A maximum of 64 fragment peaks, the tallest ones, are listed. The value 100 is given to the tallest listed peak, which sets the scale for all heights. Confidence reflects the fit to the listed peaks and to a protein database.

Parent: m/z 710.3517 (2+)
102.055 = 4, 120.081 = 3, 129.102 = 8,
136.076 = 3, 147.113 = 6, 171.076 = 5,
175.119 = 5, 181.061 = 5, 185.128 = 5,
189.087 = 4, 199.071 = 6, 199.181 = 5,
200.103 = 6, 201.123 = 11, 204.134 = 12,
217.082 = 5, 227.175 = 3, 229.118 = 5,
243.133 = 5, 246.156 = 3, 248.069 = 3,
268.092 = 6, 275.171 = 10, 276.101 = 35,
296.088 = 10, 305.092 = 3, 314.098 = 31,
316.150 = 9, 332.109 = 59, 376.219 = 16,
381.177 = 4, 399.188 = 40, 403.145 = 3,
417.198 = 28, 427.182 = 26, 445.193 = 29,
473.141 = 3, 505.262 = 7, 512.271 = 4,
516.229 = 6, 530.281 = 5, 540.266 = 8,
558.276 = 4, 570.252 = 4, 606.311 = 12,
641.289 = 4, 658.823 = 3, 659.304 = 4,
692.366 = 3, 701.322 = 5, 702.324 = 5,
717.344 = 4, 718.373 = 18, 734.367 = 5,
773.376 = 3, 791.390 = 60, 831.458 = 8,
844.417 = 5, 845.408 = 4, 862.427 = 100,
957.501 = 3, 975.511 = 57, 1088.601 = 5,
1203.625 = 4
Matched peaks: {"147.113": "y1 +K", "204.134": "y2 +G", "275.171": "y3 +A", "376.219": "y4 +T", "505.262": "y5 +E", "606.311": "y6 +T", "734.367": "y7 +Q", "791.390": "y8 +G", "862.427": "y9 +A", "975.511": "y10 +I", "1088.601": "y11 +I", "1203.625": "y12 +D", "217.082": "b2 +ES", "332.109": "b3 +D", "445.193": "b4 +I", "558.276": "b5 +I", "129.102": "y1-H2O", "717.344": "y7-NH3", "773.376": "y8-H2O", "844.417": "y9-H2O", "845.408": "y9-NH3", "957.501": "y10-H2O", "199.071": "b2-H2O", "314.098": "b3-H2O", "427.182": "b4-H2O", "540.266": "b5-H2O", "102.055": "a1", "189.087": "a2", "417.198": "a4", "530.281": "a5", "185.128": "internal IA", "199.181": "internal II-CO", "201.123": "internal DI-CO", "227.175": "internal II", "229.118": "internal DI", "316.150": "internal SDI"}
Interpretation: ESDIIAGQTETAGK
Confidence in the match: high
Calculated mass: 1418.6889 Da
Mass error: -0.0 ppm
Share of listed intensity explained: 73%
Bonds covered: 12 of 13
Probably co-isolated: SC(cam)GANVIPSSTGAAK (2+), giving b2 248.069, b3 305.092, b7 702.324, y8 718.373, y9 831.458

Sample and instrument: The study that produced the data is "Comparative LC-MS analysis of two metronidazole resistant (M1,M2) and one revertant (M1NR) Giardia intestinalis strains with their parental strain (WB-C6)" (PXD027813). Sample organism: Giardia lamblia ATCC 50803. Trophozoites grown to 80% confluence in TYI-S-33, PBS-washed pellets lysed in octyl glucopyranoside/6 M urea, reduced, alkylated, on-filter trypsin digest; label-free 150 min C18 reversed-phase gradient on Q Exactive Plus Orbitrap. Sample conditions: material: trophozoite cells; medium: TYI-S-33; strain: WB-C6; genotype: parental, metronidazole sensitive. The peptides come from proteins digested with trypsin. Run on Q Exactive Plus, fragmented with HCD.